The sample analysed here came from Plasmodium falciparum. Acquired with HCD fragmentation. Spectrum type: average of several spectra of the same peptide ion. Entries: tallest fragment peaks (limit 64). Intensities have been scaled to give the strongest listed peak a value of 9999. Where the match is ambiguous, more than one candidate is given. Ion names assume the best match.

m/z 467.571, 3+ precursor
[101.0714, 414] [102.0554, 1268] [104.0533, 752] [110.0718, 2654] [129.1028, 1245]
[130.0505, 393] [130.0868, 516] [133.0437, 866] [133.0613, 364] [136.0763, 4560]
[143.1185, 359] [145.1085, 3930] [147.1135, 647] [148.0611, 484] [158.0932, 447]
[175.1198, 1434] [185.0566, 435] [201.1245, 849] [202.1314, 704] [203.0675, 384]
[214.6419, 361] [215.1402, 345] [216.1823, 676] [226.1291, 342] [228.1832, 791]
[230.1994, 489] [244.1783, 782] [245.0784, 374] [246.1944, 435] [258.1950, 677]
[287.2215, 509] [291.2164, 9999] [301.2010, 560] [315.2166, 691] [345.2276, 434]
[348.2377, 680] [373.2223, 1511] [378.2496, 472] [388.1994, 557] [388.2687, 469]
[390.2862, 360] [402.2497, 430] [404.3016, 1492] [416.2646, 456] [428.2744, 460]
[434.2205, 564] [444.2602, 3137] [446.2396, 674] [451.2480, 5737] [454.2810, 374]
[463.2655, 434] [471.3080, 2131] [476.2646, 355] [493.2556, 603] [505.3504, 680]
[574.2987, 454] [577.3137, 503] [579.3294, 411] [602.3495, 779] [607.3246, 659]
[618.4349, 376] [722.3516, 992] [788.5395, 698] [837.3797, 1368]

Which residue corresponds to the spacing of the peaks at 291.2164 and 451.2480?
The interval measures 160.0316 and matches cysteine (C) with carbamidomethylation, residue mass 160.0306.

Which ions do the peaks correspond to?
| m/z | ion |
|---|---|
| 291.2164 | y1 +K[iTRAQ4plex] |
| 451.2480 | y2 +C[Carbamidomethyl] |
| 226.1291 | y2++ |
| 244.1783 | b1 +[iTRAQ4plex]-V |
| 373.2223 | b2 +E |
| 444.2602 | b3 +A |
| 607.3246 | b4 +Y |
| 722.3516 | b5 +D |
| 837.3797 | b6 +D |
| 434.2205 | y2-NH3 |
| 216.1823 | a1 |
| 345.2276 | a2 |
| 416.2646 | a3 |
| 579.3294 | a4 |
| 102.0554 | imm(E) |
| 133.0437 | imm(C(cam)) |
| 136.0763 | imm(Y) |
| 145.1085 | whole tag |

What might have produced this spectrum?
[iTRAQ4plex]-VEAYDDIC[Carbamidomethyl]K[iTRAQ4plex] (firm, 99%)

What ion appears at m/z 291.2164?
m/z 291.2164 represents y1, namely the last residue (K), charge 1+.